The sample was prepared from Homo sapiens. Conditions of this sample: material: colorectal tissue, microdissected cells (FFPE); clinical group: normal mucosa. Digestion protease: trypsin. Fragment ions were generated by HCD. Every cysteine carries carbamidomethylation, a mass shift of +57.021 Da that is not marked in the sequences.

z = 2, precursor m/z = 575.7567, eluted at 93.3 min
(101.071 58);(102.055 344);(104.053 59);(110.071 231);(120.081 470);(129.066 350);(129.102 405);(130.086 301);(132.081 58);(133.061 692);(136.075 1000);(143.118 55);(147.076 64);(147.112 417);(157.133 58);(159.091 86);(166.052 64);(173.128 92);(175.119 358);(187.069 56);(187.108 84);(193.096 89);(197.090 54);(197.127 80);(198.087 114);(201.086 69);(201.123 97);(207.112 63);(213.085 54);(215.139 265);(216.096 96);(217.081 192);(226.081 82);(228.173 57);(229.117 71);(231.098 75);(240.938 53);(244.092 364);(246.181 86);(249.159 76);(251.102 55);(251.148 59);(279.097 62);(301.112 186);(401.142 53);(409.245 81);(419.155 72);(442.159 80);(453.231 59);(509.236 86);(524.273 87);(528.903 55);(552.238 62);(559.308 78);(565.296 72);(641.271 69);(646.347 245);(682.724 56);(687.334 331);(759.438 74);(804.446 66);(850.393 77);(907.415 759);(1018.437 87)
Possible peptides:
- N(deam)QGYYDYVK (fair, 70%)
- NQ(deam)GYYDYVK (speculative, 30%)
Too few site-determining ions to place the modification firmly.
Protein match: 2-oxoglutarate dehydrogenase complex component E1 (OGDH, Q02218)
Location: 962-970
Protein's organism: Homo sapiens
Peak assignments for the first candidate: Imm-Y = 136.075, y7 = 907.415, y1 = 147.112, y1-H2O = 129.102, b2 = 244.092, y5 = 687.334, y1-NH3 = 130.086, b3 = 301.112, a2 = 216.096, y8-NH3 = 1018.437, y4 = 524.273, y2 = 246.181, y8-H2O^2 = 509.236, b2-H2O = 226.081, y3 = 409.245, YYD internal = 442.159, y6 = 850.393, Imm-Q = 101.071